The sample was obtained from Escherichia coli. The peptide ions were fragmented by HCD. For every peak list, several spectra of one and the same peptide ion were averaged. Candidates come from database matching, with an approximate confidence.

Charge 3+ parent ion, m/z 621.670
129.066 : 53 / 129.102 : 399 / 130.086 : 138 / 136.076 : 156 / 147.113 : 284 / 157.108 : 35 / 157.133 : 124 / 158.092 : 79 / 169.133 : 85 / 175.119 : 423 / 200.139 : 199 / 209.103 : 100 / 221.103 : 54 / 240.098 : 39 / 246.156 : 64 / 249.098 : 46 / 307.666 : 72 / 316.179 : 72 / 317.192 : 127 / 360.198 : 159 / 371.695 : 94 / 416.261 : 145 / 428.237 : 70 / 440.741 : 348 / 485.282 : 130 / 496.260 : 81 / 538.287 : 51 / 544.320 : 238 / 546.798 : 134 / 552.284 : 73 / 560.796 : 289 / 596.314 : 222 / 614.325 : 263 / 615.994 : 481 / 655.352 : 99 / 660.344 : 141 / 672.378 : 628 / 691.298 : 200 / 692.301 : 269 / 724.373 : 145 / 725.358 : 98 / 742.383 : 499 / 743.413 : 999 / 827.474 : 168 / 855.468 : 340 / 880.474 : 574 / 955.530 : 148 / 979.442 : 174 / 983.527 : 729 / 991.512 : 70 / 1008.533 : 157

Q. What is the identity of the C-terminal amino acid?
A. Arginine (R).

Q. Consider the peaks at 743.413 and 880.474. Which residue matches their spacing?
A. Gap: 137.061 | Match: histidine (H) | Residue mass: 137.059

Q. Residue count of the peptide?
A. The peptide has 16 residues.

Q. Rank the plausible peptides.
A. RLSQEQLQHAQQVAAR
Confidence: 99%

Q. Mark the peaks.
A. y1 175.119; y2 246.156; y3 317.192; y4 416.261; y5 544.320; y6 672.378; y7 743.413; y8 880.474; y8²⁺ 440.741; y9 1008.533; b4 485.282; b5 614.325; b5²⁺ 307.666; b6 742.383; b6²⁺ 371.695; b7 855.468; b7²⁺ 428.237; b8 983.527; b9²⁺ 560.796; b10²⁺ 596.314; b11²⁺ 660.344; b12²⁺ 724.373; y1-H2O 157.108; y1-NH3 158.092; y6-NH3 655.352; y9-NH3 991.512; y9-NH3²⁺ 496.260; b6-NH3 725.358; b9-NH3²⁺ 552.284; a7 827.474; a8 955.530; prec-NH3³⁺ 615.994; internal HA 209.103

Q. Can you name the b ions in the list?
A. b4, b5, b6, b7, b8, b9, b10, b11 and b12.